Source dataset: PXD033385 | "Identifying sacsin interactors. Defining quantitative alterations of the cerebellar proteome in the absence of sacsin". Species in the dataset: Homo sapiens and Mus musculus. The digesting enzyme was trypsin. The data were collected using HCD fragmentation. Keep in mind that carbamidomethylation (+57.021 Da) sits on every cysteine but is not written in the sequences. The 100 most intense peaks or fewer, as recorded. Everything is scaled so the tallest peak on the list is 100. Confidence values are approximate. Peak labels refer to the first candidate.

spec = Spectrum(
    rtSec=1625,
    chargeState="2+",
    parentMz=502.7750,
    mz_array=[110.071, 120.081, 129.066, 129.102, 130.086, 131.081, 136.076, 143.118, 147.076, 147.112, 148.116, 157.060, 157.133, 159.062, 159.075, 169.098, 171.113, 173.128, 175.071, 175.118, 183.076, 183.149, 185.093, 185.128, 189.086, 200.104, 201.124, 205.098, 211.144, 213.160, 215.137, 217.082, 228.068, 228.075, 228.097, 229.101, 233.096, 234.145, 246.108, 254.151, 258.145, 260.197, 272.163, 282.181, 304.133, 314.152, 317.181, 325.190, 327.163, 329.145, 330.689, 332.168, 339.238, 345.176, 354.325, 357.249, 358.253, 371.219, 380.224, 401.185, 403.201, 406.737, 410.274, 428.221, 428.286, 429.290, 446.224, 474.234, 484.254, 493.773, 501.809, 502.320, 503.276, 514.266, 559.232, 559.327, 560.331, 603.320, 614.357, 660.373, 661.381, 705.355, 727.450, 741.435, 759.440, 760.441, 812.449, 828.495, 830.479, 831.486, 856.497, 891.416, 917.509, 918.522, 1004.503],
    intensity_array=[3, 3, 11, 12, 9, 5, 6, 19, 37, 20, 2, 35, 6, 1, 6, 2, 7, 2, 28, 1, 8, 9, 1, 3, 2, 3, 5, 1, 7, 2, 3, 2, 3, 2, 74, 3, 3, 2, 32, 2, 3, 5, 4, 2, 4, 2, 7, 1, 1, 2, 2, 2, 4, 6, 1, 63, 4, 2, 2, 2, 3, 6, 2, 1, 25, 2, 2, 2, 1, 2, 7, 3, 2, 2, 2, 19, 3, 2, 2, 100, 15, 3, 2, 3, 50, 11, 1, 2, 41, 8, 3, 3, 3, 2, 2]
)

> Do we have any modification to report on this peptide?
Negative.

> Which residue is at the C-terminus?
Residue: lysine (K).

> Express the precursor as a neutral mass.
1003.535 Da, found by subtracting 1.00728 from the m/z and multiplying the difference by 2.

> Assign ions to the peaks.
147.112 (y(1) +K), 260.197 (y(2) +I), 357.249 (y(3) +P), 428.286 (y(4) +A), 559.327 (y(5) +M), 660.373 (y(6) +T), 330.689 (y(6)++), 759.440 (y(7) +V), 380.224 (y(7)++), 830.479 (y(8) +A), 917.509 (y(9) +S), 175.071 (b(2) +SS), 246.108 (b(3) +A), 345.176 (b(4) +V), 446.224 (b(5) +T), 129.102 (y(1)-H2O), 130.086 (y(1)-NH3), 339.238 (y(3)-H2O), 410.274 (y(4)-H2O), 741.435 (y(7)-H2O), 371.219 (y(7)-H2O++), 406.737 (y(8)-H2O++), 157.060 (b(2)-H2O), 228.097 (b(3)-H2O), 327.163 (b(4)-H2O), 147.076 (a(2)), 317.181 (a(4)), 493.773 (precursor-H2O++), 131.081 (internal SA-CO), 143.118 (internal AV-CO), 159.075 (internal SA), 169.098 (internal AP), 171.113 (internal AV), 173.128 (internal VT-CO), 183.149 (internal PI-CO), 201.124 (internal VT), 205.098 (internal TM-CO), 211.144 (internal PI), 233.096 (internal TM), 258.145 (internal SAV), 282.181 (internal API), 304.133 (internal TMA), 401.185 (internal TMAP), 403.201 (internal AVTM), 148.116 (y(1) isotope), 229.101 (b(3)-H2O isotope), 358.253 (y(3) isotope), 429.290 (y(4) isotope), 560.331 (y(5) isotope), 661.381 (y(6) isotope), 760.441 (y(7) isotope), 831.486 (y(8) isotope)

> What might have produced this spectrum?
{"SSAVTMAPIK": "firm"}